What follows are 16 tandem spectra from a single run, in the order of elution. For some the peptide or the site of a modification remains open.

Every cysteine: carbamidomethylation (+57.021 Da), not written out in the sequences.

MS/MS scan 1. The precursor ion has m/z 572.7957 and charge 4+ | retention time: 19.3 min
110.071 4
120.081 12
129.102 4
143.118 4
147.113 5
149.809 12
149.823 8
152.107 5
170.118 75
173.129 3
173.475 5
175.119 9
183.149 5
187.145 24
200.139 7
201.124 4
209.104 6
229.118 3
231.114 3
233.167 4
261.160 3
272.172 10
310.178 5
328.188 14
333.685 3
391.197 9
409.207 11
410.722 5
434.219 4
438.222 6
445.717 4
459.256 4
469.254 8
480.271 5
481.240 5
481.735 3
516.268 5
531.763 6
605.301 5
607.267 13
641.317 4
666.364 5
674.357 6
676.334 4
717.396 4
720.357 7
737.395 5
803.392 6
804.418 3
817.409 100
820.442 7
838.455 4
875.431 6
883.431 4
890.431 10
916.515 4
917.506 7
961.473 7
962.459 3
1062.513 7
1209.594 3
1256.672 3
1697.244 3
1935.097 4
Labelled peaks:
y1 +R: 175.119
y2 +P: 272.172
y4 +AH: 480.271
y6 +GH: 674.357
y7 +E: 803.392
y8 +S: 890.431
y8²⁺: 445.717
y9 +A: 961.473
y9²⁺: 481.240
y10 +T: 1062.513
y10²⁺: 531.763
y11 +F: 1209.594
y11²⁺: 605.301
y13²⁺ +AA: 676.334
b2 +AH: 209.104
b6: 666.364
b6²⁺: 333.685
b7 +A: 737.395
b8 +T: 838.455
b9²⁺ +V: 469.254
b5-H2O: 434.219
b7-NH3: 720.357
b8-H2O: 820.442
b8-H2O²⁺: 410.722
imm(H): 110.071
imm(F): 120.081
Peptide: AHATAK[hydroxyisobutyryl]ATVAAFTASEGHAHPR
Probability correct: 90%
Chemical formula: C99H154N32O31
Precursor error: +3.5 ppm
Bonds covered: 14 of 21
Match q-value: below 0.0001

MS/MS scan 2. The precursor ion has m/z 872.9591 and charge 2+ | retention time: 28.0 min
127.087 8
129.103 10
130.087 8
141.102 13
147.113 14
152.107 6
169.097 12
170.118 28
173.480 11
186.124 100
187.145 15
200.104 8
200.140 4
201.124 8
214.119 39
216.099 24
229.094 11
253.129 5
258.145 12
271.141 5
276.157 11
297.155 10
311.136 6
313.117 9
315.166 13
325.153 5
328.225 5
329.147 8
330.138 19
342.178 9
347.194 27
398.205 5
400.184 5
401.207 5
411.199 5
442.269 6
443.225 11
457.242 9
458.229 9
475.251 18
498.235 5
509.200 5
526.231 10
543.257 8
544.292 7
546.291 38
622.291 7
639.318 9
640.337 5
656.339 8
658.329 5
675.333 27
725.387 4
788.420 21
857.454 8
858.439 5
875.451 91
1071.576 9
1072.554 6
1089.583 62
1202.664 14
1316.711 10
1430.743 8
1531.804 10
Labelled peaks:
y1 +K: 147.113
y2 +E: 276.157
y3 +A: 347.194
y4 +Q: 475.251
y5 +A: 546.291
y6 +E: 675.333
y7 +L: 788.420
y8 +S: 875.451
y9 +K[hydroxyisobutyryl]: 1089.583
y10 +L: 1202.664
y11 +N: 1316.711
y12 +N: 1430.743
y13 +T: 1531.804
b2 +NV: 214.119
b3 +T: 315.166
b5 +NN: 543.257
b6 +L: 656.339
y1-H2O: 129.103
y1-NH3: 130.087
y2-H2O: 258.145
y4-H2O: 457.242
y4-NH3: 458.229
y9-H2O: 1071.576
y9-NH3: 1072.554
b3-H2O: 297.155
b4-H2O: 411.199
b5-NH3: 526.231
b6-NH3: 639.318
a2: 186.124
internal-AQ: 200.104
internal-VT: 201.124
internal-TN: 216.099
internal-NN: 229.094
internal-AQA: 271.141
internal-EAQ-H2O: 311.136
internal-LK[hydroxyisobutyryl]: 328.225
internal-EAQ: 329.147
internal-NNL: 342.178
internal-EAQA: 400.184
internal-SLEA: 401.207
internal-NLK[hydroxyisobutyryl]: 442.269
internal-TNNL: 443.225
Peptide: NVTNNLK[hydroxyisobutyryl]SLEAQAEK
Probability correct: 90%
Chemical formula: C73H125N21O28
Precursor error: +1.9 ppm
Bonds covered: 13 of 14
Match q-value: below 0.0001

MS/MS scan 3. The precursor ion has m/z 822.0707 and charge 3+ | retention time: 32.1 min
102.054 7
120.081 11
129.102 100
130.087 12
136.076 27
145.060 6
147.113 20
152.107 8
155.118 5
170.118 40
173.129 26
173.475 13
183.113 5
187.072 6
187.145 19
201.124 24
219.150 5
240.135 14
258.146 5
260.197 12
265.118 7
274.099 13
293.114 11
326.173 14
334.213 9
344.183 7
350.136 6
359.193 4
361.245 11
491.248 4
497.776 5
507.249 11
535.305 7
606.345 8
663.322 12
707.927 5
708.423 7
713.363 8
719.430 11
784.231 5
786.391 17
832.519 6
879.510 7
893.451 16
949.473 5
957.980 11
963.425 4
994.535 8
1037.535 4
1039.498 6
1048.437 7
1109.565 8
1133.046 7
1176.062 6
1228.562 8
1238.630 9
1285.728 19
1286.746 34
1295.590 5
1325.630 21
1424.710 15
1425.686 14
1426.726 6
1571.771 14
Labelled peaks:
y1 +K: 147.113
y2 +L: 260.197
y3 +T: 361.245
y7: 879.510
y8 +D: 994.535
y8²⁺: 497.776
y9 +D: 1109.565
y11 +SE: 1325.630
y11²⁺: 663.322
y12 +V: 1424.710
y13 +F: 1571.771
y13²⁺: 786.391
y14²⁺ +K[hydroxyisobutyryl]: 893.451
y15²⁺ +E: 957.980
y16²⁺ +Y: 1039.498
y19²⁺ +SGE: 1176.062
b2 +LS: 201.124
b3 +G: 258.146
y1-H2O: 129.102
y1-NH3: 130.087
y15-NH3²⁺: 949.473
b2-H2O: 183.113
b3-H2O: 240.135
a2: 173.129
internal-SG: 145.060
internal-GE: 187.072
internal-EY-CO: 265.118
internal-EY: 293.114
internal-EK[hydroxyisobutyryl]-H2O: 326.173
internal-EK[hydroxyisobutyryl]: 344.183
internal-GEY: 350.136
internal-EK[hydroxyisobutyryl]F: 491.248
internal-YEK[hydroxyisobutyryl]: 507.249
imm(E): 102.054
imm(F): 120.081
imm(Y): 136.076
Peptide: LSGEYEK[hydroxyisobutyryl]FVSEDDRNTFTLK
Probability correct: 90%
Chemical formula: C109H166N26O39
Precursor error: +3.9 ppm
Bonds covered: 15 of 19
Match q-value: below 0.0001

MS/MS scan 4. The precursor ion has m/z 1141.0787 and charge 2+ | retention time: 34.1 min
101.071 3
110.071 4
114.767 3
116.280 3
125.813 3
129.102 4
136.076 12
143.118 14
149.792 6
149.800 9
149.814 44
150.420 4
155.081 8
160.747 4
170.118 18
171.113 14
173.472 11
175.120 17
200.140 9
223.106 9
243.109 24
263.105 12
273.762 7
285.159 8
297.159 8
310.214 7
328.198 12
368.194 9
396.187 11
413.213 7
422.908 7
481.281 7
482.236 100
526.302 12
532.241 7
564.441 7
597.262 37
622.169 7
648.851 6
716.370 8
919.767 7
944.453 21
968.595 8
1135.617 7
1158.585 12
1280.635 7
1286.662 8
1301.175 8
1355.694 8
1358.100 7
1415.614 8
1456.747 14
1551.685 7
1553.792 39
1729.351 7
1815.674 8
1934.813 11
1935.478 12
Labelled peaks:
y1 +R: 175.120
y4 +SGY: 482.236
y5 +D: 597.262
y8 +SFL: 944.453
y9 +K[hydroxyisobutyryl]: 1158.585
y10 +Q: 1286.662
y12 +GL: 1456.747
y13 +P: 1553.792
b2 +AV: 171.113
b5 +AGN: 413.213
b6 +I: 526.302
b5-NH3: 396.187
a2: 143.118
internal-PG: 155.081
internal-AGN: 243.109
internal-GNI: 285.159
imm(Q): 101.071
imm(Y): 136.076
Peptide: AVAGNISDPGLQK[hydroxyisobutyryl]SFLDSGYR
Probability correct: 90%
Chemical formula: C100H157N27O34
Precursor error: +1.9 ppm
Bonds covered: 11 of 20
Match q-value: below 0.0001

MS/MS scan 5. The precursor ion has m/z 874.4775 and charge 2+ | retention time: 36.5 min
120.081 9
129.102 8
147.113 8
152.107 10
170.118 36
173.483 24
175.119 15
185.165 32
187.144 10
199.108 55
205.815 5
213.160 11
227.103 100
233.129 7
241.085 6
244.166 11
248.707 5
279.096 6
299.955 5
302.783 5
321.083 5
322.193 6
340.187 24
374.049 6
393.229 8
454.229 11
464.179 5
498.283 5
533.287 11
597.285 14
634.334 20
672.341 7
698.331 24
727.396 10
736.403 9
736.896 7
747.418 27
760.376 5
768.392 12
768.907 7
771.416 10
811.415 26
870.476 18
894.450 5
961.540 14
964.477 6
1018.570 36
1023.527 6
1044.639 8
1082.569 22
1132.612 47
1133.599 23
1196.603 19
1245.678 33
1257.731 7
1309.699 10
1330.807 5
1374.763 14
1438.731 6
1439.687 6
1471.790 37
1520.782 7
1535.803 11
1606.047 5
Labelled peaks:
y1 +R: 175.119
y2 +F: 322.193
y3 +A: 393.229
y5 +GM[Oxidation]: 597.285
y6 +T: 698.331
y7 +L: 811.415
y9 +GK[hydroxyisobutyryl]: 1082.569
y10 +N: 1196.603
y11 +L: 1309.699
y12 +E: 1438.731
y13 +P: 1535.803
y13²⁺: 768.392
b2 +VI: 213.160
y5-CH4SO: 533.287
y6-CH4SO: 634.334
y7-CH4SO: 747.418
y9-CH4SO: 1018.570
y10-CH4SO: 1132.612
y13-CH4SO: 1471.790
y13-CH4SO²⁺: 736.403
a2: 185.165
internal-IPE: 340.187
internal-PELN: 454.229
imm(F): 120.081
Peptide: VIPELNGK[hydroxyisobutyryl]LTGM[Oxidation]AFR
Probability correct: 90%
Chemical formula: C78H130N20O23S
Precursor error: +3.8 ppm
Bonds covered: 11 of 14
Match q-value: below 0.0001

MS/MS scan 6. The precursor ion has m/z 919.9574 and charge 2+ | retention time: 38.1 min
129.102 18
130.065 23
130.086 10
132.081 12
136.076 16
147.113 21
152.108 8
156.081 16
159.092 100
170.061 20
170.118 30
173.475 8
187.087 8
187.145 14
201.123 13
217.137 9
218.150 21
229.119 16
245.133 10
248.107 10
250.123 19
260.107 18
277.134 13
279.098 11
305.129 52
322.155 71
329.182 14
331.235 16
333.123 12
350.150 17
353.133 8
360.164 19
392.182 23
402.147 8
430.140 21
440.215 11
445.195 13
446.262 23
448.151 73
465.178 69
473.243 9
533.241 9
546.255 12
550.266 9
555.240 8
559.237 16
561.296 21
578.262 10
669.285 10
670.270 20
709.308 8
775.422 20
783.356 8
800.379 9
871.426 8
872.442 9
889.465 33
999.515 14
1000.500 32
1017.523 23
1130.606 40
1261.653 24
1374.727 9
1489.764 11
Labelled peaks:
y1 +K: 147.113
y2 +A: 218.150
y3 +L: 331.235
y4 +D: 446.262
y6 +K[hydroxyisobutyryl]D: 775.422
y7 +N: 889.465
y8 +Q: 1017.523
y9 +I: 1130.606
y10 +M: 1261.653
y11 +L: 1374.727
y12 +D: 1489.764
b2 +WY: 350.150
b3 +D: 465.178
b4 +L: 578.262
b5 +M: 709.308
y1-H2O: 129.102
y1-NH3: 130.086
y2-NH3: 201.123
y7-NH3: 872.442
y8-H2O: 999.515
y8-NH3: 1000.500
a2: 322.155
a4: 550.266
internal-LM-CO: 217.137
internal-DL: 229.119
internal-LM: 245.133
internal-YD: 279.098
internal-NK[hydroxyisobutyryl]: 329.182
internal-YDL: 392.182
internal-K[hydroxyisobutyryl]DD: 445.195
internal-DLMI: 473.243
internal-NK[hydroxyisobutyryl]DD: 559.237
imm(Y): 136.076
imm(W): 159.092
Peptide: WYDLMIQNK[hydroxyisobutyryl]DDLAK
Probability correct: 90%
Chemical formula: C83H127N19O26S
Precursor error: +4.5 ppm
Bonds covered: 11 of 13
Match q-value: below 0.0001

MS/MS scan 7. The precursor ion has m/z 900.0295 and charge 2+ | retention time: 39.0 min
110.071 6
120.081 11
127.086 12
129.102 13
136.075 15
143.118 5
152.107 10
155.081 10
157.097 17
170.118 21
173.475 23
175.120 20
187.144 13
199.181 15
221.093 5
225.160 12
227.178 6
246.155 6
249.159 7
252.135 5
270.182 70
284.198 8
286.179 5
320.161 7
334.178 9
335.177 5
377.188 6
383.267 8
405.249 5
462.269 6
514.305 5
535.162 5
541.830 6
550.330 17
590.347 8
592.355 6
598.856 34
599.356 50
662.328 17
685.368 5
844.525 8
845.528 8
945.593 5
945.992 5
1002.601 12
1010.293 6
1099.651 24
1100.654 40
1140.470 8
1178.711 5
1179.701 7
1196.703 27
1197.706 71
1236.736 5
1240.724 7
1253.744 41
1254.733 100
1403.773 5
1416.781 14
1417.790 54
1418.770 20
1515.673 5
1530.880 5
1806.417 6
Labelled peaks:
y1 +R: 175.120
y2 +A: 246.155
y7: 844.525
y9 +GT: 1002.601
y10 +P: 1099.651
y10²⁺: 550.330
y11 +P: 1196.703
y11²⁺: 598.856
y12 +G: 1253.744
y13 +Y: 1416.781
b2 +GV: 157.097
b3 +L: 270.182
b4 +L: 383.267
y11-H2O: 1178.711
y11-NH3²⁺: 590.347
a2: 129.102
internal-GPP: 252.135
internal-LYG: 334.178
imm(Y): 136.075
y11²⁺ M+1: 599.356
y7 M+1: 845.528
Peptide: GVLLYGPPGTGK[hydroxyisobutyryl]TLLAR
Probability correct: 90%
Chemical formula: C83H139N21O23
Precursor error: +5.1 ppm
Bonds covered: 10 of 16
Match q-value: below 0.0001

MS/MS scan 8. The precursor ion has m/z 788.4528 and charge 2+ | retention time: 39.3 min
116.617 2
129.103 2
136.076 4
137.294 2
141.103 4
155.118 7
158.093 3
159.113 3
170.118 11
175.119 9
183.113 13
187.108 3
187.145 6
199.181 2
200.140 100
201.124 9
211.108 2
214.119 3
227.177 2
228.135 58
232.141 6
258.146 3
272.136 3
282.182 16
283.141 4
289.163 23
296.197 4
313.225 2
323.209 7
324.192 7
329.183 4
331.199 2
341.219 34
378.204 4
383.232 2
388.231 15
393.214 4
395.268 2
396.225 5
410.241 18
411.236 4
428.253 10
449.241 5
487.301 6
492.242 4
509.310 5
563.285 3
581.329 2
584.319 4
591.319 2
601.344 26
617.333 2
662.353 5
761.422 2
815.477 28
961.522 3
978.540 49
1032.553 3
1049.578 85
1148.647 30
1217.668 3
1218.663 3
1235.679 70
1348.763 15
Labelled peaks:
y1 +R: 175.119
y2 +G: 232.141
y3 +G: 289.163
y4 +V: 388.231
y5 +V: 487.301
y6 +N: 601.344
y7 +K[hydroxyisobutyryl]: 815.477
y8 +Y: 978.540
y9 +A: 1049.578
y10 +V: 1148.647
y11 +S: 1235.679
y12 +L: 1348.763
b2 +NL: 228.135
b3 +L: 341.219
b4 +S: 428.253
b7 +VAY: 761.422
y1-NH3: 158.093
y3-NH3: 272.136
y6-NH3: 584.319
y8-NH3: 961.522
y9-NH3: 1032.553
y11-H2O: 1217.668
y11-NH3: 1218.663
b2-NH3: 211.108
b3-H2O: 323.209
b3-NH3: 324.192
b4-H2O: 410.241
b5-H2O: 509.310
b6-NH3: 581.329
a2: 200.140
a3: 313.225
internal-SV-CO: 159.113
internal-LS-H2O: 183.113
internal-SV: 187.108
internal-LL-CO: 199.181
internal-LS: 201.124
internal-NV: 214.119
internal-LL: 227.177
internal-SVA: 258.146
internal-K[hydroxyisobutyryl]N: 329.183
internal-YK[hydroxyisobutyryl]: 378.204
internal-AYK[hydroxyisobutyryl]: 449.241
internal-AYK[hydroxyisobutyryl]N: 563.285
internal-YK[hydroxyisobutyryl]NV: 591.319
imm(Y): 136.076
Peptide: NLLSVAYK[hydroxyisobutyryl]NVVGGR
Probability correct: 90%
Chemical formula: C70H118N20O21
Precursor error: +8.2 ppm
Bonds covered: 12 of 13
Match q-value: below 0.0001

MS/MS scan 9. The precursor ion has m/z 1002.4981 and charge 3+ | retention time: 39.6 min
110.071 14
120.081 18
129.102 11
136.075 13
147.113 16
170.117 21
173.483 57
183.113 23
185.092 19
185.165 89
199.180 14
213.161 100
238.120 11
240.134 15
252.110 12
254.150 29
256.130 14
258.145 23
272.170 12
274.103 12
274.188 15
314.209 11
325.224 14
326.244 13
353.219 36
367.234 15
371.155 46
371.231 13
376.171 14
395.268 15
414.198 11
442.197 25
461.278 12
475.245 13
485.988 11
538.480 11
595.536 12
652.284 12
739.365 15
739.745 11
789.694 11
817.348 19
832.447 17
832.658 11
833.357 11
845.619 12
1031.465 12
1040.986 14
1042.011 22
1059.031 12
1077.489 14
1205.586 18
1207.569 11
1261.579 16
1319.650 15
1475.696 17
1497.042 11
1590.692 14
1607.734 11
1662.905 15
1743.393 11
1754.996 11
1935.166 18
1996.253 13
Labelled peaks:
y1 +K: 147.113
y4 +NSL: 461.278
y6 +YD: 739.365
y9 +HEK[Lactyl]: 1205.586
y12 +GVN: 1475.696
y17²⁺: 1040.986
y22²⁺: 1261.579
b2 +VI: 213.161
b3 +I: 326.244
y1-H2O: 129.102
b4-H2O: 395.268
a2: 185.165
internal-SAP-H2O: 238.120
internal-SAP: 256.130
internal-SAD: 274.103
internal-IIS: 314.209
internal-PSAD: 371.155
internal-PMF: 376.171
internal-PSADA: 442.197
imm(H): 110.071
imm(F): 120.081
imm(Y): 136.075
Peptide: VIISAPSADAPMFVMGVNHEK[Lactyl]YDNSLK
Probability correct: 40%

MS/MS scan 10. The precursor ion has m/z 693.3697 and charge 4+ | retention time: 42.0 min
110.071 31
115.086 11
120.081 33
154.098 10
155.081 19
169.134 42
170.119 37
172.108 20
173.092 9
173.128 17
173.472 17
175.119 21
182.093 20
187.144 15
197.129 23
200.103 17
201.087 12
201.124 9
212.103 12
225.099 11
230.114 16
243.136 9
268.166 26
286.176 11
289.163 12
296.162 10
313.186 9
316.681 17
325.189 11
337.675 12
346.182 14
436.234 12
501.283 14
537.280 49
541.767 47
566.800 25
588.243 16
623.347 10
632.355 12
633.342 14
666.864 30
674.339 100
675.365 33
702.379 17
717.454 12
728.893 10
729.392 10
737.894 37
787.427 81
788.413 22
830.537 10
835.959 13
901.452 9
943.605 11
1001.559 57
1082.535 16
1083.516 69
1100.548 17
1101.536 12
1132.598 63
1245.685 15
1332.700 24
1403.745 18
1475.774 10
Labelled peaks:
y1 +R: 175.119
y2 +N: 289.163
y3 +F: 436.234
y4 +T: 537.280
y5 +H: 674.339
y5²⁺: 337.675
y6 +I: 787.427
y7 +K[hydroxyisobutyryl]: 1001.559
y7²⁺: 501.283
y8 +M: 1132.598
y8²⁺: 566.800
y9 +I: 1245.685
y9²⁺: 623.347
y10 +S: 1332.700
y10²⁺: 666.864
y11 +A: 1403.745
y11²⁺: 702.379
y12²⁺ +A: 737.894
y14²⁺ +PV: 835.959
b2 +QA: 200.103
b3 +I: 313.186
b10: 1100.548
y12-H2O²⁺: 728.893
y12-NH3²⁺: 729.392
b2-H2O: 182.093
b3-NH3: 296.162
b6-H2O: 632.355
b6-NH3: 633.342
b6-H2O²⁺: 316.681
b10-H2O: 1082.535
b10-NH3: 1083.516
b10-H2O²⁺: 541.767
a2: 172.108
internal-PV-CO: 169.134
internal-LS-CO: 173.128
internal-PV: 197.129
internal-LS: 201.124
internal-AAS-H2O: 212.103
internal-SH: 225.099
internal-AAS: 230.114
internal-PVA: 268.166
internal-MK[hydroxyisobutyryl]: 346.182
imm(H): 110.071
imm(F): 120.081
Peptide: QAILSHFSTDPVAASIMK[hydroxyisobutyryl]IHTFNR
Probability correct: 90%
Chemical formula: C124H196N34O36S
Precursor error: +8.1 ppm
Bonds covered: 15 of 23
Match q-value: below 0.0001

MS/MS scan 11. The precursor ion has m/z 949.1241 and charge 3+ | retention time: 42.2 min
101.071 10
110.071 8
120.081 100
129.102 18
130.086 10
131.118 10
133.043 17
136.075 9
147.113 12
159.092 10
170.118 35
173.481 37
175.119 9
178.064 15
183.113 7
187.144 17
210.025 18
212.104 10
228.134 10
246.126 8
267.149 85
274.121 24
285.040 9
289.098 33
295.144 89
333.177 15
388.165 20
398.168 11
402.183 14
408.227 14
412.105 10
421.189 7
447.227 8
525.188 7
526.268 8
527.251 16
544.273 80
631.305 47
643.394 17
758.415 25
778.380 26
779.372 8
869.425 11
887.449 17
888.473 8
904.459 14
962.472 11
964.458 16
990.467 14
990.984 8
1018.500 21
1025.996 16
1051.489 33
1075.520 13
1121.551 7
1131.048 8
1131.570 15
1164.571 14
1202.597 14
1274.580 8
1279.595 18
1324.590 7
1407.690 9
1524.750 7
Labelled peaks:
y1 +K: 147.113
y3 +GE: 333.177
y4 +N: 447.227
y5 +P: 544.273
y6 +S: 631.305
y7 +F: 778.380
y8 +W: 964.458
y9 +S: 1051.489
y10 +I: 1164.571
y11 +D: 1279.595
y12 +K: 1407.690
y15²⁺ +AK[hydroxyisobutyryl]D: 904.459
y17²⁺ +GD: 990.467
y18²⁺ +A: 1025.996
y19²⁺ +V: 1075.520
b2 +FF: 295.144
b3 +L: 408.227
y1-H2O: 129.102
y1-NH3: 130.086
y5-H2O: 526.268
y5-NH3: 527.251
y20-NH3²⁺: 1131.048
a2: 267.149
internal-PN: 212.104
internal-QV: 228.134
internal-LC-CO: 246.126
internal-LC: 274.121
internal-CQ: 289.098
internal-CQV: 388.165
internal-PNGE: 398.168
internal-LCQ: 402.183
internal-FLC: 421.189
imm(Q): 101.071
imm(F): 120.081
imm(C(cam)): 133.043
imm(W): 159.092
Peptide: FFLCQVAGDAK[hydroxyisobutyryl]DKDISWFSPNGEK
Probability correct: 80%
Competing matches: FFLCQVAGDAKDK[hydroxyisobutyryl]DISWFSPNGEK, probability 5%
Same sequence; the site is what is uncertain.

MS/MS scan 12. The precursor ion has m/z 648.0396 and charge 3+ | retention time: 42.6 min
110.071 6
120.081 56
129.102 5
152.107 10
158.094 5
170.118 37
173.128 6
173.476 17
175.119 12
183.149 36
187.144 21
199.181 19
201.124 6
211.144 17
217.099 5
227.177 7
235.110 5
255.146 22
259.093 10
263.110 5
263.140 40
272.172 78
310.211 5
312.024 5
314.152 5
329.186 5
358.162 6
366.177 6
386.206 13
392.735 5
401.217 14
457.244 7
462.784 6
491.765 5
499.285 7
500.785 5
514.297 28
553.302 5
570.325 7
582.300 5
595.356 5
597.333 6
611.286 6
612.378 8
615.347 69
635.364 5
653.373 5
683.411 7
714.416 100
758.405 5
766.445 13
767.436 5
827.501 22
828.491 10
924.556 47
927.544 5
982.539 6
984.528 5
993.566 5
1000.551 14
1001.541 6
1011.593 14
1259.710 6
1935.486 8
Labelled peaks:
y1 +R: 175.119
y2 +P: 272.172
y3 +E: 401.217
y4 +L: 514.297
y5 +T: 615.347
y6 +V: 714.416
y7 +I: 827.501
y8 +P: 924.556
y8²⁺: 462.784
y9 +S: 1011.593
y11 +TF: 1259.710
b2 +IL: 227.177
b5 +GNK[hydroxyisobutyryl]: 612.378
b6 +A: 683.411
b7²⁺ +T: 392.735
y1-NH3: 158.094
y2-NH3: 255.146
y5-H2O: 597.333
y9-H2O: 993.566
b5-NH3: 595.356
b7-H2O: 766.445
b7-NH3: 767.436
b9-H2O: 1000.551
b9-NH3: 1001.541
b9-H2O²⁺: 500.785
a2: 199.181
internal-VT-CO: 173.128
internal-PI-CO: 183.149
internal-VT: 201.124
internal-PI: 211.144
internal-FS-H2O: 217.099
internal-FS: 235.110
internal-PIV: 310.211
internal-NK[hydroxyisobutyryl]: 329.186
internal-GNK[hydroxyisobutyryl]: 386.206
internal-GNK[hydroxyisobutyryl]A: 457.244
imm(F): 120.081
Peptide: ILGNK[hydroxyisobutyryl]ATFSPIVTLEPR
Probability correct: 90%
Chemical formula: C89H148N22O26
Precursor error: +1.8 ppm
Bonds covered: 13 of 16
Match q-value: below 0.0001

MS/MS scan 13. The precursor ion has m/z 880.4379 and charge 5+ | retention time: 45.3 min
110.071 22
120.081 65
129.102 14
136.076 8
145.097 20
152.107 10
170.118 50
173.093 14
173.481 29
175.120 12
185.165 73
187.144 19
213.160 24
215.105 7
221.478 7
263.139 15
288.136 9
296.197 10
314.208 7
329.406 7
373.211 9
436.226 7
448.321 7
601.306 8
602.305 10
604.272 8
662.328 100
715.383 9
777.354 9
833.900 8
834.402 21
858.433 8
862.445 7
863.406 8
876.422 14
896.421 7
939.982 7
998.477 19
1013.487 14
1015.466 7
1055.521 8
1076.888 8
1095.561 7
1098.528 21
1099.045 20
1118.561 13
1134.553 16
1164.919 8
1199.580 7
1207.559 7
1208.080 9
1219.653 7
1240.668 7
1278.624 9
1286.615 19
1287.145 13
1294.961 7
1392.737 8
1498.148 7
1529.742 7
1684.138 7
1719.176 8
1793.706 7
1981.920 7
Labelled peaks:
y1 +R: 175.120
y3 +NF: 436.226
y5 +PE: 662.328
y6 +D: 777.354
y7 +V: 876.422
y8 +H: 1013.487
y12: 1529.742
y13²⁺ +H: 833.900
y16²⁺ +SEL: 998.477
y18²⁺ +SL: 1098.528
y22²⁺: 1286.615
b2 +VI: 213.160
b3 +T: 314.208
b3-H2O: 296.197
a2: 185.165
internal-TA-CO: 145.097
internal-TA: 173.093
internal-VD: 215.105
imm(H): 110.071
imm(F): 120.081
y13²⁺ M+1: 834.402
Peptide: VITAFN[Deamidated]EGLNHLDSLK[Lactyl]GTFASLSELHCDKLHVDPENFR isolated at M+1
Probability correct: 20%
Competing matches: VITAFNEGLN[Deamidated]HLDSLK[Lactyl]GTFASLSELHCDKLHVDPENFR isolated at M+1, probability 20%

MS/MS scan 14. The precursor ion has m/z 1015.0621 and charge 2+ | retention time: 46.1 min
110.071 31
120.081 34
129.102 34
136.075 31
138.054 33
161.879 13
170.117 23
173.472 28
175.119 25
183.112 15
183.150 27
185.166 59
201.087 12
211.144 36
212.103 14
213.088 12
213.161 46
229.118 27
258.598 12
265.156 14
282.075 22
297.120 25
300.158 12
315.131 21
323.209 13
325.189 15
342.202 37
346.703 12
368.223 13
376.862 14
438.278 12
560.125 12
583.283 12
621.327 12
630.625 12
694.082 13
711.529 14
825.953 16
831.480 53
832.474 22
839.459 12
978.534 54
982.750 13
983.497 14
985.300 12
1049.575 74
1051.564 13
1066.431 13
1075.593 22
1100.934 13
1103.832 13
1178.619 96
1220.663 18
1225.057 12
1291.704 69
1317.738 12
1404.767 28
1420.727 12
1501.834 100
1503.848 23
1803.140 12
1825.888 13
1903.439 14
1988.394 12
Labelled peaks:
y1 +R: 175.119
y7: 831.480
y8 +F: 978.534
y9 +A: 1049.575
y10 +E: 1178.619
y11 +L: 1291.704
y12 +L: 1404.767
y13 +P: 1501.834
imm(F): 120.081
Peptide: ILEATPLLEAFGNAK[hydroxyisobutyryl]TVR
Probability correct: 40%

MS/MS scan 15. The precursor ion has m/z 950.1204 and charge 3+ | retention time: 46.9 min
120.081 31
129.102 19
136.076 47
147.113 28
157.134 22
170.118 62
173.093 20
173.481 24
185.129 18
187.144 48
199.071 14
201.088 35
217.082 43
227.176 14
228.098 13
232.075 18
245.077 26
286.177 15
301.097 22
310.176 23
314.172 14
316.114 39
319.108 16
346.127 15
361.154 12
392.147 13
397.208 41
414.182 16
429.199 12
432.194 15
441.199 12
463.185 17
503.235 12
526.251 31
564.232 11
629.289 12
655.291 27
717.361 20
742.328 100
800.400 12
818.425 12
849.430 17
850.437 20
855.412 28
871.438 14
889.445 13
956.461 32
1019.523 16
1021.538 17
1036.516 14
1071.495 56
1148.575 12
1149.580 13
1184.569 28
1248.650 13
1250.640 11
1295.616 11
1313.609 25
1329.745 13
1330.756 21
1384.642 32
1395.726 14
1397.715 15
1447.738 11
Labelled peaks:
y1 +K: 147.113
y2 +Y: 310.176
y3 +S: 397.208
y4 +E: 526.251
y5 +E: 655.291
y6 +S: 742.328
y7 +L: 855.412
y8 +T: 956.461
y9 +D: 1071.495
y10 +L: 1184.569
y11 +E: 1313.609
y12 +A: 1384.642
b2 +AC: 232.075
b3 +S: 319.108
b4 +L: 432.194
b6 +AK[hydroxyisobutyryl]: 717.361
b8 +TA: 889.445
b9 +F: 1036.516
y1-H2O: 129.102
b3-H2O: 301.097
b4-H2O: 414.182
b7-H2O: 800.400
b8-H2O: 871.438
internal-LA-CO: 157.134
internal-TA: 173.093
internal-LA: 185.129
internal-DT-H2O: 199.071
internal-EA: 201.088
internal-DT: 217.082
internal-DE: 245.077
internal-AK[hydroxyisobutyryl]: 286.177
internal-EAI: 314.172
internal-DEA: 316.114
internal-SEE: 346.127
internal-CSL: 361.154
internal-FDE: 392.147
internal-DEAI: 429.199
internal-AFDE: 463.185
imm(F): 120.081
imm(Y): 136.076
Peptide: ACSLAK[hydroxyisobutyryl]TAFDEAIAELDTLSEESYK
Probability correct: 90%
Chemical formula: C123H194N28O47S
Precursor error: +0.8 ppm
Bonds covered: 18 of 24
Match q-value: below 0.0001

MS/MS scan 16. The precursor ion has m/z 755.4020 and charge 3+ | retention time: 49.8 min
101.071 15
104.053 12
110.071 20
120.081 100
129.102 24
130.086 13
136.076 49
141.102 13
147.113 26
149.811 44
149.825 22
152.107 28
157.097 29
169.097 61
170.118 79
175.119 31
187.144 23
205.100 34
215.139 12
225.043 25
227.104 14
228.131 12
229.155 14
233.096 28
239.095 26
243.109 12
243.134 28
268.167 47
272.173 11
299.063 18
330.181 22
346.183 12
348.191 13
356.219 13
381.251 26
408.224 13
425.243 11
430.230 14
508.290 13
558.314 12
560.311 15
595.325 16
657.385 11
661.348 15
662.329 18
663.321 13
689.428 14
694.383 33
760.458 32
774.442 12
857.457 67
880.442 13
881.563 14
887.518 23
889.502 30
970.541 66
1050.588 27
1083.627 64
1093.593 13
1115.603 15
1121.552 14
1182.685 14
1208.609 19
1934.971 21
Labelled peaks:
y1 +K: 147.113
y5: 689.428
y6 +A: 760.458
y7 +E: 889.502
y9 +GF: 1093.593
y10 +D: 1208.609
y11²⁺ +L: 661.348
b2 +TM: 233.096
b3 +L: 346.183
y1-H2O: 129.102
y1-NH3: 130.086
a2: 205.100
internal-LEL: 356.219
internal-TK[hydroxyisobutyryl]N: 430.230
imm(Q): 101.071
imm(M): 104.053
imm(F): 120.081
Peptide: TMLELLNQLDGFEATK[hydroxyisobutyryl]NIK
Probability correct: 65%

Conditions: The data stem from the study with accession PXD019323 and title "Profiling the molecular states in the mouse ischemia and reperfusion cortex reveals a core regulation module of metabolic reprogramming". This one is from Mus musculus. The digestion used trypsin. MS instrument: Q Exactive Plus | fragmentation: HCD.